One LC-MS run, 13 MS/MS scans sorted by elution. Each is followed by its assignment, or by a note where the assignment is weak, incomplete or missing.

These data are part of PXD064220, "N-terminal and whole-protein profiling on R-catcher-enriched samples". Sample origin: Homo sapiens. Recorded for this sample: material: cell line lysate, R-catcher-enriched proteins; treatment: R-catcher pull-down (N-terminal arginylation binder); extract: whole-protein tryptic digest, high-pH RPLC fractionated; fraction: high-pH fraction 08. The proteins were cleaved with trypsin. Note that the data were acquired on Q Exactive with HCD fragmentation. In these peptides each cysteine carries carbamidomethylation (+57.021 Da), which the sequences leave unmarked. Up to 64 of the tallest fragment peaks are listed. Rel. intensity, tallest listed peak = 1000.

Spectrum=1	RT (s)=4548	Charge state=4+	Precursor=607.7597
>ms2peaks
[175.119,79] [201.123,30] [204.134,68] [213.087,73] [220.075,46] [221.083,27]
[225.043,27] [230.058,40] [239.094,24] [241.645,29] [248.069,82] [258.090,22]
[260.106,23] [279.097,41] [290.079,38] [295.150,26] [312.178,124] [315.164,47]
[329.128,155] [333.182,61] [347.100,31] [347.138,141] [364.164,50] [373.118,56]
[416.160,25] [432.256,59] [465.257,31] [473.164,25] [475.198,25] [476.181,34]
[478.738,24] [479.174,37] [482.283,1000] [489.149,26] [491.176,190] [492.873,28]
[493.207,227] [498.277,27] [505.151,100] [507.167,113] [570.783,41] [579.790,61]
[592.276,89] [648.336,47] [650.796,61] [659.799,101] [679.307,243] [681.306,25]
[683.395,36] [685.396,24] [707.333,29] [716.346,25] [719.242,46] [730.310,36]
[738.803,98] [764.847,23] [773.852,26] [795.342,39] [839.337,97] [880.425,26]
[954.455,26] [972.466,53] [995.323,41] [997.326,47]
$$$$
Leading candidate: unknown

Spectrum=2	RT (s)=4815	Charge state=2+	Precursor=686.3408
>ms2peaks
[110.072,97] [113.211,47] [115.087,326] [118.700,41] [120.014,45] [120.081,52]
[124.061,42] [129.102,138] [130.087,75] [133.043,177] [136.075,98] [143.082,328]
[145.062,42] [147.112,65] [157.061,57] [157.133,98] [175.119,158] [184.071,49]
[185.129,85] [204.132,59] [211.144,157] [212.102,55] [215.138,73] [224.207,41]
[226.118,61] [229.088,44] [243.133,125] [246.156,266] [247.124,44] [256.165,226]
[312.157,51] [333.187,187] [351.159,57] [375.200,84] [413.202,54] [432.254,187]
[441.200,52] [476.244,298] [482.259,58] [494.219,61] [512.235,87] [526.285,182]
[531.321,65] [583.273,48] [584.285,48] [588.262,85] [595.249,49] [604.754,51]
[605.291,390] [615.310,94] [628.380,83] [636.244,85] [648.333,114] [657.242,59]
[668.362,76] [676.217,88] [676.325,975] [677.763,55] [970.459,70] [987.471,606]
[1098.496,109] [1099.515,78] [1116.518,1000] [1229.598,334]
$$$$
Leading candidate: AALED(-h2o)TLAETEAR
How sure: high
Could also be: none found
Mods: dehydration on D5
Bonds covered: 10 of 12
Peak annotations: 1116.52 is y10, 676.33 is y6, 987.47 is y9, 605.29 is y5, 1229.60 is y11, 143.08 is b2, 115.09 is a2, 476.24 is y4, 246.16 is y2, 256.17 is b3, 175.12 is y1, 243.13 is internal LE, 1098.50 is y10-H2O, 157.13 is internal AL-CO, 615.31 is y11++, 185.13 is internal AL, 588.26 is y5-NH3, 375.20 is y3, 215.14 is internal TL, 970.46 is y9-NH3, 441.20 is internal LED(-h2o)T, 312.16 is internal D(-h2o)TL, 583.27 is b6

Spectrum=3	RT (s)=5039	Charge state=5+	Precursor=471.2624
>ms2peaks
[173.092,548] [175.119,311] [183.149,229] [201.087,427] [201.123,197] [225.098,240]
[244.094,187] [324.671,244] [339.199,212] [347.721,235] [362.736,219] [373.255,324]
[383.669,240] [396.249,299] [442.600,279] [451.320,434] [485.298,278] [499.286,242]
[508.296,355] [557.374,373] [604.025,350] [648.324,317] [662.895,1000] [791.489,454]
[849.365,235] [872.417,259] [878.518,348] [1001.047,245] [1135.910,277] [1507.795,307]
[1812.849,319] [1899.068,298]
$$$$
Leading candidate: AENDLNELKPLVHSPHAIVVR at M+1
How sure: high
Could also be: none found
Mods: none
Bonds covered: 9 of 20
Peak annotations: 662.90 is y12++, 173.09 is a2, 791.49 is y7, 201.09 is b2, 557.37 is y5, 508.30 is y9++, 878.52 is y8, 373.26 is y3, 175.12 is y1, 396.25 is y7++, 499.29 is y9-H2O++, 225.10 is internal HS, 347.72 is y6++, 339.20 is y9+++, 244.09 is internal EN

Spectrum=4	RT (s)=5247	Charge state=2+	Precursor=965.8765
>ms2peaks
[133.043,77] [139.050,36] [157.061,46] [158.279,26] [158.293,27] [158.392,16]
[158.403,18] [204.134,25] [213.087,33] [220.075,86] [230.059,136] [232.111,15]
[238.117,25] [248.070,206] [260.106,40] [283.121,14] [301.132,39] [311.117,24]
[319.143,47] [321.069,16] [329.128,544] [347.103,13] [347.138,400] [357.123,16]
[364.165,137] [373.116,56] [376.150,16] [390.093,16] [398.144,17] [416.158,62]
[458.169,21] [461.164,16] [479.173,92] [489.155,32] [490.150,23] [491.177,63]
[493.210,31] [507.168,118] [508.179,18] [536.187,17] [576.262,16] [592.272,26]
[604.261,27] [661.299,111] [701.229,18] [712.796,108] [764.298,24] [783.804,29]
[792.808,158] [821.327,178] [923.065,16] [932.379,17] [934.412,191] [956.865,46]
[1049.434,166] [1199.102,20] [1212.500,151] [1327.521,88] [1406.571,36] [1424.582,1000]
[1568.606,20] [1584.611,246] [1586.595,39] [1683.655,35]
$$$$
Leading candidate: CSVCPDYDLCS(-h2o)VCEGK
How sure: high
Could also be: none found
Mods: dehydration on S11
Bonds covered: 12 of 15
Peak annotations: 1424.58 is y12, 329.13 is b3-H2O, 347.14 is b3, 1584.61 is y13, 248.07 is b2, 934.41 is y8, 821.33 is y7, 1049.43 is y9, 792.81 is y13++, 1212.50 is y10, 230.06 is b2-H2O, 507.17 is b4, 661.30 is y6, 712.80 is y12++, 479.17 is a4, 1327.52 is y11, 220.08 is a2, 133.04 is a1, 491.18 is internal PDYD, 373.12 is internal CPD, 319.14 is a3, 956.87 is prec-H2O++, 260.11 is internal VC, 1406.57 is y12-H2O, 213.09 is internal PD, 489.16 is b4-H2O, 493.21 is y4, 783.80 is y13-H2O++, 604.26 is internal PDYDL, 592.27 is y5, 204.13 is y2, 458.17 is internal DLCS(-h2o), 376.15 is internal PDY, 232.11 is internal VC-CO, 347.10 is internal CEG

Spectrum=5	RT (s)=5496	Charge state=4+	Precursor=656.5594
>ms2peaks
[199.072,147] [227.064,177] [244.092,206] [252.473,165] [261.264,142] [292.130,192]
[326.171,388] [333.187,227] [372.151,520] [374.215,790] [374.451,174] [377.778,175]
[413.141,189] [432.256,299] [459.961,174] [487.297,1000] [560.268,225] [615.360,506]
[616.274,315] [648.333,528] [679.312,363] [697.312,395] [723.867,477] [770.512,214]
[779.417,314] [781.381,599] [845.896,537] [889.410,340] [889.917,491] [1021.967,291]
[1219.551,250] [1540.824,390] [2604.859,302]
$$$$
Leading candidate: QDQPIDFSEDARPSPCYQLAQR at M+2
How sure: high
Could also be: none found
Mods: only the fixed ones
Bonds covered: 10 of 21
Peak annotations: 487.30 is y4, 374.22 is y3, 781.38 is y13++, 845.90 is y14++, 372.15 is b3, 615.36 is y5, 889.92 is y15++ isotope, 723.87 is y12++, 697.31 is b6, 326.17 is internal PID, 679.31 is b6-H2O, 889.41 is y15++, 560.27 is internal PIDFS, 244.09 is b2, 292.13 is internal YQ, 227.06 is b2-NH3

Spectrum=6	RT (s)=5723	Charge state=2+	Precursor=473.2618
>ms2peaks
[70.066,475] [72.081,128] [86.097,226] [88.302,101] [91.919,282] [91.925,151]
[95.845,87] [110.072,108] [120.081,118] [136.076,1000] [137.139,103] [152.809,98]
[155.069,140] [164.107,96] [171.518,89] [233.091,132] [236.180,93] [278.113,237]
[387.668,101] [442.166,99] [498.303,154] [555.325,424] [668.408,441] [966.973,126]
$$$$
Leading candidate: YNLGLD(-h2o)LR
How sure: very low
Could also be: none found
Peak annotations: 136.08 is immonium Y, 668.41 is y6, 555.33 is y5, 278.11 is b2, 86.10 is immonium L/I, 498.30 is y4

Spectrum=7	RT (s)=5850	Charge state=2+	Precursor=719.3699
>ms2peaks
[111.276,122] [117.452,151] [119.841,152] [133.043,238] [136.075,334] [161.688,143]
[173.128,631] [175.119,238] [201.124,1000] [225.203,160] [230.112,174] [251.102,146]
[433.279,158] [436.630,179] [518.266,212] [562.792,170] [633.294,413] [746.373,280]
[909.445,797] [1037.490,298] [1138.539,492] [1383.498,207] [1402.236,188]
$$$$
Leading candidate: SLVTQYLN(deam)ATGNR
How sure: high
Could also be: SLVTQYLNATGN(deam)R [very low]
Mods: deamidation on N8
Bonds covered: 8 of 12
Peak annotations (best match): 201.12 is b2, 909.45 is y8, 173.13 is a2, 1138.54 is y10, 633.29 is y6, 136.08 is immonium Y, 1037.49 is y9, 746.37 is y7, 175.12 is y1, 518.27 is y5, 230.11 is internal TQ

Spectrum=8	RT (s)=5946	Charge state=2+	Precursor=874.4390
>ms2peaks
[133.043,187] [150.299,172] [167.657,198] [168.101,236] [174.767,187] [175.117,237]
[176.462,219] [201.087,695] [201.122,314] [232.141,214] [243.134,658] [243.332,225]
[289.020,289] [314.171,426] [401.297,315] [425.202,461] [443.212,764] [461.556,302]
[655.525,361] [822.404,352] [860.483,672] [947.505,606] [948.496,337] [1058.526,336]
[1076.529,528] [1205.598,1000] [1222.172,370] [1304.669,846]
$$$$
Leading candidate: EALEVEESGSDDLLIK at M+1
How sure: high
Could also be: none found
Mods: none
Bonds covered: 7 of 15
Peak annotations: 1205.60 is y11, 1304.67 is y12, 443.21 is b4, 201.09 is b2, 860.48 is y8, 243.13 is internal LE, 947.51 is y9, 1076.53 is y10, 425.20 is b4-H2O, 314.17 is b3, 1058.53 is y10-H2O

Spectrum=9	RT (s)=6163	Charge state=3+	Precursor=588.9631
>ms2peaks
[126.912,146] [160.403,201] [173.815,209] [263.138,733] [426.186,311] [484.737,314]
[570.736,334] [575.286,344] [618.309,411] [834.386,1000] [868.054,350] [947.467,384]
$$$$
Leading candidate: MGSSLVIEISEEEVNK at M+1
How sure: high
Could also be: none found
Mods: none
Bonds covered: 4 of 15
Peak annotations: 834.39 is y7, 618.31 is y5, 947.47 is y8, 575.29 is b6

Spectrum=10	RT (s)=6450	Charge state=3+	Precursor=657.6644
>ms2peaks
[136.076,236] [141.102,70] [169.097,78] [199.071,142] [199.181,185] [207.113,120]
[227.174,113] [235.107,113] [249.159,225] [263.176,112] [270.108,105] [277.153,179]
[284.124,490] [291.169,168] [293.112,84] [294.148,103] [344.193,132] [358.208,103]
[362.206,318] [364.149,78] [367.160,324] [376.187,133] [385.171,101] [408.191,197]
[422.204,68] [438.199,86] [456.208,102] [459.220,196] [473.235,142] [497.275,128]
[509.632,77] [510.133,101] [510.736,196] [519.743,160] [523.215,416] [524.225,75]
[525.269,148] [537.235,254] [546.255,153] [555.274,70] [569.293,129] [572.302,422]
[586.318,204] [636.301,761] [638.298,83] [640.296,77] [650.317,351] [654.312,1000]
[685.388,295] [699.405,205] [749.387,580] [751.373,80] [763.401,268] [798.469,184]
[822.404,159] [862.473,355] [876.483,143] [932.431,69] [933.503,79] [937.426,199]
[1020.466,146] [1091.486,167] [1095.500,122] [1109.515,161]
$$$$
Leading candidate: no reliable match

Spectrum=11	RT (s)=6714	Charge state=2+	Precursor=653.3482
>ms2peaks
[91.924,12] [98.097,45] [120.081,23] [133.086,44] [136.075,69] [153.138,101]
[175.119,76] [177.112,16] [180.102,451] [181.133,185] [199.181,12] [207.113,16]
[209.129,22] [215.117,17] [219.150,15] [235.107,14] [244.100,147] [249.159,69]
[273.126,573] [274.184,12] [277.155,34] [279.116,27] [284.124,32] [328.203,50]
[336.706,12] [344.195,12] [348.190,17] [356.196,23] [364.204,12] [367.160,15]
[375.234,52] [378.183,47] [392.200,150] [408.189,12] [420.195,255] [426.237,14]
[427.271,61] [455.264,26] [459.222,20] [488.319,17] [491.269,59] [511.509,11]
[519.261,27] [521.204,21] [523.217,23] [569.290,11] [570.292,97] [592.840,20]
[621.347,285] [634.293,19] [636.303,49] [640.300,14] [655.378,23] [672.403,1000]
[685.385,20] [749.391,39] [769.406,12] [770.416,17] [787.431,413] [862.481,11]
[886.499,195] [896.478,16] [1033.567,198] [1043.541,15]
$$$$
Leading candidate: (fo)-IMFVDPSLTVR
How sure: high
Could also be: none found
Mods: formylation on the N-terminus
Bonds covered: 8 of 10
Peak annotations: 672.40 is y6, 273.13 is b2, 787.43 is y7, 420.20 is b3, 1033.57 is y9, 886.50 is y8, 392.20 is a3, 175.12 is y1, 491.27 is a4, 375.23 is y3, 378.18 is internal MFV, 519.26 is b4, 279.12 is internal MF, 655.38 is y6-NH3, 120.08 is immonium F, 459.22 is internal FVDP, 634.29 is b5, 488.32 is y4, 336.71 is y6++, 274.18 is y2

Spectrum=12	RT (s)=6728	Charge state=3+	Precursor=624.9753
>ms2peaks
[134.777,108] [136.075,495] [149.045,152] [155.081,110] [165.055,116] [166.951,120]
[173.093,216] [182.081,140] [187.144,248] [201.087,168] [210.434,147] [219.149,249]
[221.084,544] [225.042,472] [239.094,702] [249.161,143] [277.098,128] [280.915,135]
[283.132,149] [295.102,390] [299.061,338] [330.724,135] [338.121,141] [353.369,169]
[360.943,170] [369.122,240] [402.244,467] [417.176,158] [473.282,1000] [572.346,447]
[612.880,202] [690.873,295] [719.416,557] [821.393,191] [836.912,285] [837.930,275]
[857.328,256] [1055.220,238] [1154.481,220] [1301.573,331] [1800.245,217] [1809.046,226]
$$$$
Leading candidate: AEYEGDGIPTVFVAVAGR and a sodium ion in place of a proton (+21.982 Da), position not fixed by the fragments
How sure: low
Could also be: none found
Peak annotations: 473.28 is y5, 719.42 is y7, 136.08 is immonium Y, 402.24 is y4, 572.35 is y6, 1301.57 is b12, 690.87 is y14++, 836.91 is y16++, 857.33 is b8, 1154.48 is b11, 173.09 is a2, 201.09 is b2

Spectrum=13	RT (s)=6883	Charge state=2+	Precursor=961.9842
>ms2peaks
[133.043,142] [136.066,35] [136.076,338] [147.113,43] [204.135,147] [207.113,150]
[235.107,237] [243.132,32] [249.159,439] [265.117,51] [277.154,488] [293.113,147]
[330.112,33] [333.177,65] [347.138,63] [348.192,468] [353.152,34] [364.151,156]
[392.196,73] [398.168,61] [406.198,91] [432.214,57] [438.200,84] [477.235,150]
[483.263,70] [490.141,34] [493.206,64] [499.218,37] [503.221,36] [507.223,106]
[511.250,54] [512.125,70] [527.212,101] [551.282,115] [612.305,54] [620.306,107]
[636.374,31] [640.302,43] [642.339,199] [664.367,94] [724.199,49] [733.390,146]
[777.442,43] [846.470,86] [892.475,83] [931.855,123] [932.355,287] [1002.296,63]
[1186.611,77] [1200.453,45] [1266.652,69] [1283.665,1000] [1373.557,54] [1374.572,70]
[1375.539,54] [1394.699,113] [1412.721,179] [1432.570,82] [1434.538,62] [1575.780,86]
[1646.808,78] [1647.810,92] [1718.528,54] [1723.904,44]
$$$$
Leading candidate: LYAYEPAD(-h2o)TALLLDNMK
How sure: high
Could also be: none found
Mods: dehydration on D8
Bonds covered: 11 of 16
Peak annotations: 1283.67 is y12, 277.15 is b2, 348.19 is b3, 249.16 is a2, 136.08 is immonium Y, 235.11 is internal YA, 642.34 is y12++, 1412.72 is y13, 364.15 is internal AYE, 207.11 is internal YA-CO, 293.11 is internal YE, 733.39 is y6, 551.28 is internal PAD(-h2o)TAL, 1394.70 is y13-H2O, 620.31 is y5, 507.22 is y4, 527.21 is internal YAYE, 1647.81 is y15 isotope, 1575.78 is y14, 846.47 is y7, 438.20 is internal PAD(-h2o)TA, 1646.81 is y15, 1186.61 is y11, 392.20 is y3, 483.26 is a4, 398.17 is internal YAY, 612.31 is a5, 511.25 is b4, 265.12 is internal YE-CO, 147.11 is y1, 640.30 is b5